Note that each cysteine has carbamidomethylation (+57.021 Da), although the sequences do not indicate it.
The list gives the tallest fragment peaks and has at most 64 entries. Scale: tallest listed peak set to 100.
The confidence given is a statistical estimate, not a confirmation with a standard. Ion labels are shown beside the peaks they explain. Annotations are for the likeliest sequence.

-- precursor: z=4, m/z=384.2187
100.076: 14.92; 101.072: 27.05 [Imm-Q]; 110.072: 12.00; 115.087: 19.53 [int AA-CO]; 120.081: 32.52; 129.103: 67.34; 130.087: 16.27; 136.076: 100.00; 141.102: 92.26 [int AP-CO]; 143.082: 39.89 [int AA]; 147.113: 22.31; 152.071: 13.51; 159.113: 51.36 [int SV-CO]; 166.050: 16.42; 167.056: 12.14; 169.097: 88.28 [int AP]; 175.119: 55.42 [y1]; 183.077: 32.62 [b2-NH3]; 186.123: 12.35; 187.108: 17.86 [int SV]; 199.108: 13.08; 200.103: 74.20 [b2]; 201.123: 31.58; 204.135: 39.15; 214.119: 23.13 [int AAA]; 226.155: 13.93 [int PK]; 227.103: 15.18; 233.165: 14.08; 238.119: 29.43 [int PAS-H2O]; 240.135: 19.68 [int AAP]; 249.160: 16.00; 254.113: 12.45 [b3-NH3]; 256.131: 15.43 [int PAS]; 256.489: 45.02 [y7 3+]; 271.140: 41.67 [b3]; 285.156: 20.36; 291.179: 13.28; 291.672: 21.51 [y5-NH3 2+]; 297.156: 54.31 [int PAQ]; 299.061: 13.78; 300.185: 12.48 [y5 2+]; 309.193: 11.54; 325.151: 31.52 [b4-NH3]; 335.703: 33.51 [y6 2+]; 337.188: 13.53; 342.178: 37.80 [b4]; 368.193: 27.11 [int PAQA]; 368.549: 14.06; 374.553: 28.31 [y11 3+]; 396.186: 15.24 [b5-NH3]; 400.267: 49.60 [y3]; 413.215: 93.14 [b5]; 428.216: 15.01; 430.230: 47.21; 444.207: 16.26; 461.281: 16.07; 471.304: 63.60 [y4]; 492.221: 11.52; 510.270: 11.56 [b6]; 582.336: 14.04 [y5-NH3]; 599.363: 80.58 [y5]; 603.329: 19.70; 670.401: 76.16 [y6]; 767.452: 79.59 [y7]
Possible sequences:
1. AQAAAPASVPAQAPKR, 99%
Modified residues: none
Chemical formula: C66H112N22O20
Calculated monoisotopic mass: 1532.8423 Da
Precursor mass error: +2.2 ppm
Share of listed intensity explained: 68%
Bonds covered: 11 of 15
Precursor neutral mass: 1532.846 Da

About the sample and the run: organism=Homo sapiens. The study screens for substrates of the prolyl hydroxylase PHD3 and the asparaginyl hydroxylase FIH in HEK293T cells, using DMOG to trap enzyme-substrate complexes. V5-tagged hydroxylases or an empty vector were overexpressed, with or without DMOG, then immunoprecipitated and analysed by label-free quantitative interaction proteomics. Experimental condition: strain: HEK293T; medium: DMEM with 10% fetal calf serum and 2 mM glutamine; method: Q Exactive, HCD, label-free. Protein cleavage by trypsin. The experiment used HCD for fragmentation.